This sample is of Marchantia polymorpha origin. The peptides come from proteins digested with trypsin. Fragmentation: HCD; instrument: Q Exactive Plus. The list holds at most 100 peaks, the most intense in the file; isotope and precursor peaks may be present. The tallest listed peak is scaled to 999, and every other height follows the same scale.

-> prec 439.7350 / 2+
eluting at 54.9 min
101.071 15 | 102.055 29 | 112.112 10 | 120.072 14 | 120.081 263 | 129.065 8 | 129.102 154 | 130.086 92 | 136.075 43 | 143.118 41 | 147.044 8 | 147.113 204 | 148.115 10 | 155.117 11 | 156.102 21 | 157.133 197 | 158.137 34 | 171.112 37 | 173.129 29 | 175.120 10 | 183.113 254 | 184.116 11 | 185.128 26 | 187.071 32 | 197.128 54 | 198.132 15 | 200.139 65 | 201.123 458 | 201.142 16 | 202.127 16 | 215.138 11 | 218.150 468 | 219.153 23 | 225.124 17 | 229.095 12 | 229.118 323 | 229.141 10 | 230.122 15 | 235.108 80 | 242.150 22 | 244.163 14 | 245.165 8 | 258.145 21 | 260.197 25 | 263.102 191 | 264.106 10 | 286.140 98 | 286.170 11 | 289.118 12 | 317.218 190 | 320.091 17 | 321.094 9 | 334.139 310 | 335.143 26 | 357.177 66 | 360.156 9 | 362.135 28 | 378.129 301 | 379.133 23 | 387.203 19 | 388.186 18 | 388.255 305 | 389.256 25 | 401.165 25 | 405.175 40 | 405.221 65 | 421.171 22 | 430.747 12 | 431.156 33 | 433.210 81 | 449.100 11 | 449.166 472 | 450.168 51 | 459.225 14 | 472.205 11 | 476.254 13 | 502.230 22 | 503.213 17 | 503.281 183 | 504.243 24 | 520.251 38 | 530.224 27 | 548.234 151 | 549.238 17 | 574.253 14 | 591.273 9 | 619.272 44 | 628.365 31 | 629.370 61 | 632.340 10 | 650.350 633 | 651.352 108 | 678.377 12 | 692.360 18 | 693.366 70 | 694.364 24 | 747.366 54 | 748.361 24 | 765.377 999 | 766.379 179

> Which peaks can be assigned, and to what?
120.081 is immonium F, 129.102 is y1-H2O, 130.086 is y1-NH3, 143.118 is AV-CO internal, 147.113 is y1, 148.115 is y1 M+1, 171.112 is AV internal, 187.071 is DA internal, 200.139 is y2-H2O, 201.123 is a2, 201.142 is y2-H2O M+1, 202.127 is a2 M+1, 218.150 is y2, 219.153 is y2 M+1, 229.118 is b2, 230.122 is b2 M+1, 235.108 is DF-CO internal, 242.150 is AVA internal, 263.102 is DF internal, 264.106 is DF internal M+1, 286.140 is DAV internal, 317.218 is y3, 334.139 is FDA internal, 335.143 is FDA internal M+1, 357.177 is DAVA internal, 378.129 is DFD internal, 379.133 is DFD internal M+1, 388.255 is y4, 389.256 is y4 M+1, 433.210 is FDAV internal, 449.166 is DFDA internal, 450.168 is DFDA internal M+1, 503.281 is y5, 632.340 is y6-H2O, 650.350 is y6, 651.352 is y6 M+1, 747.366 is y7-H2O, 765.377 is y7, 766.379 is y7 M+1

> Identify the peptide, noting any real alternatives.
* IDFDAVAK | 99%

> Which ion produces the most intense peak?
It is y7 at m/z 765.377: the last 7 residues (DFDAVAK), charge 1+.